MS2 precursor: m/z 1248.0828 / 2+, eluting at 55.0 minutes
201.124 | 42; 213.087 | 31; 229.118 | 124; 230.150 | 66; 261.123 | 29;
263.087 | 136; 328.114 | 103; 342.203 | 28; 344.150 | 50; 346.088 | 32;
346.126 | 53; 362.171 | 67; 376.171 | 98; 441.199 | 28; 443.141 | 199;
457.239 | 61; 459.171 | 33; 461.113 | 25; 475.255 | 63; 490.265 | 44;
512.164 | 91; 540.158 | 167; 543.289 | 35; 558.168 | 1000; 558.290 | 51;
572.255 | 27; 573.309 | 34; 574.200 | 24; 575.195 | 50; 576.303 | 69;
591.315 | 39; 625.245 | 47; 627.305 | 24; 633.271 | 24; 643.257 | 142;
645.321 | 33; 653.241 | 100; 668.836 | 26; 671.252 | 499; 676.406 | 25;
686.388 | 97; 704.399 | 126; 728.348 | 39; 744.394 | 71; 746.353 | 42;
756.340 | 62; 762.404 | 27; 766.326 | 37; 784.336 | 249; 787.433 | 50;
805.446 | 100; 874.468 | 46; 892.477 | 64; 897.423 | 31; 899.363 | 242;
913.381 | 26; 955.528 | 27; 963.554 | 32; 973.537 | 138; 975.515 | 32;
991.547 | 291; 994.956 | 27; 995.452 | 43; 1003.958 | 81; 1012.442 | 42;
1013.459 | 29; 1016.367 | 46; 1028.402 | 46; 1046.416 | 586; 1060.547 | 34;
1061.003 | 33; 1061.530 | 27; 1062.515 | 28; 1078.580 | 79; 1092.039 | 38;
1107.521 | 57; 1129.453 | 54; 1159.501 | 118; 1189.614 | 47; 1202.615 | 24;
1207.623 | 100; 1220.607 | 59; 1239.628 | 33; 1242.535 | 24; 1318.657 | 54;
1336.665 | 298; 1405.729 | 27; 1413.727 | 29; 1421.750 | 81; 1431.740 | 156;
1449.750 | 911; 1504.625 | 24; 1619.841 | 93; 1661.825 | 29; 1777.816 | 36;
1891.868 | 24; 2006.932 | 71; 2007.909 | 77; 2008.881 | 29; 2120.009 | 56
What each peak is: internal PDDDD at 558.168; b13 at 1449.750; y9 at 1046.416; internal PDDDDI at 671.252; b12 at 1336.665; b9 at 991.547; internal PDDD at 443.141; b13-18 at 1431.740; b9-18 at 973.537; y2 at 263.087; b6 at 704.399; internal DI at 229.118; y10 at 1159.501; internal PDD at 328.114; b7 at 805.446; b11 at 1207.623; y3 at 376.171; b6-18 at 686.388; a13 at 1421.750; b18^2+ at 1003.958; b10 at 1078.580; internal PYTIT at 576.303; internal TPY at 362.171; b2 at 230.150; b8 at 892.477; internal PYTI at 475.255; b19 at 2120.009; b12-18 at 1318.657; internal SEE at 346.126; internal DDI at 344.150; b7-18 at 787.433; b11-18 at 1189.614; y9-18 at 1028.402; b8-18 at 874.468; b4 at 490.265; b18-17^2+ at 995.452; internal DI-28 at 201.124; b5 at 591.315; b5-18 at 573.309; internal DDDI at 459.171; internal DDD at 346.088; a9 at 963.554; internal PD at 213.087; b15 at 1661.825; internal PY at 261.123; internal LPDD at 441.199; internal DII at 342.203; b18-18^2+ at 994.956; b12^2+ at 668.836; a6 at 676.406; internal DDDD at 461.113; y13 at 1504.625; b17 at 1891.868
Top hit: KTPYTITSVSEELPDDDDIIDE
Probability correct: 99%
Modified residues: none | Theoretical neutral mass: 2494.1486 Da | Precursor error: +1.0 ppm | Intensity explained: 71% | Cleavages seen: 16 of 21 | Protein's organism: Photorhabdus laumondii | Order not fixed by the main ion series: K1-T2, P3-Y4, P14-D15, D21-E22

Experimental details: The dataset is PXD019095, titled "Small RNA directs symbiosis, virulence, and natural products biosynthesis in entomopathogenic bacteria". Sample source (organism): Photorhabdus laumondii. The proteins underwent trypsin digestion. Data acquired on Q Exactive.